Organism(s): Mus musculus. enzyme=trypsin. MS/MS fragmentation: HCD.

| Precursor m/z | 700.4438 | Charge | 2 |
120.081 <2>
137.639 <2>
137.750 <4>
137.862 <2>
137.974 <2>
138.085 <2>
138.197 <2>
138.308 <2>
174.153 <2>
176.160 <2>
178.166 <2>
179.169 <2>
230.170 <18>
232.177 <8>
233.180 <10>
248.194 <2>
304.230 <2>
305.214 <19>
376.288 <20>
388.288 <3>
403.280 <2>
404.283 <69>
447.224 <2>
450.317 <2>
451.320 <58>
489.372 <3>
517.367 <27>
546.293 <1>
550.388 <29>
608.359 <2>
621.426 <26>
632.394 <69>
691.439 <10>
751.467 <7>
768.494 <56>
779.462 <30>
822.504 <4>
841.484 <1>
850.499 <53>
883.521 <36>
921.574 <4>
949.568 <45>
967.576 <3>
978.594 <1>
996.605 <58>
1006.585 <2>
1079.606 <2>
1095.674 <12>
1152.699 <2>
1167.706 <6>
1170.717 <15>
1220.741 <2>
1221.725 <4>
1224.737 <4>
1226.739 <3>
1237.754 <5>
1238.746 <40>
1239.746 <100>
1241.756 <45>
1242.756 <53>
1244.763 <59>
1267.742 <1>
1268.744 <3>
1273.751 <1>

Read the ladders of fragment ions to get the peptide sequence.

The precursor ion at m/z 700.4438 carries charge 2+, so its neutral mass is 1398.873 Da.

For the y series, read from the C-terminus and start from water plus a proton (19.018):
y1 451.320: +432.302 = K(+304.21)
y2 550.388: +99.068 = V
y3 621.426: +71.038 = A
y4 768.494: +147.068 = F
y5 883.521: +115.027 = D
y6 996.605: +113.084 = L/I
What is left from the last y ion to MH+: 403.28 = V with the terminal +304.21

Beginning at a proton (1.007), read the b ions from the N-terminus:
b1 404.283: +403.276 = V with the terminal +304.21
b2 517.367: +113.084 = L/I
b3 632.394: +115.027 = D
b4 779.462: +147.068 = F
b5 850.499: +71.037 = A
b6 949.568: +99.069 = V
MH+ less water exceeds the last b ion by 432.30, corresponding to K(+304.21)

For the matched peptide, (tmtpro)-VIDFAVK(tmtpro), the calculated mass is 1398.873 Da. Note that the steps do not separate L from I.

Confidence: 99%
Peak assignments: imm F 120.081 | intact tag 305.214 | a1 376.288 | b1 404.283 | int(IDFA) 447.224 | y1 451.320 | a2 489.372 | b2 517.367 | y2 550.388 | y3 621.426 | b3 632.394 | precursor-H2O++ 691.439 | y4-NH3 751.467 | y4 768.494 | b4 779.462 | a5 822.504 | b5 850.499 | y5 883.521 | a6 921.574 | b6 949.568 | y6-H2O 978.594 | y6 996.605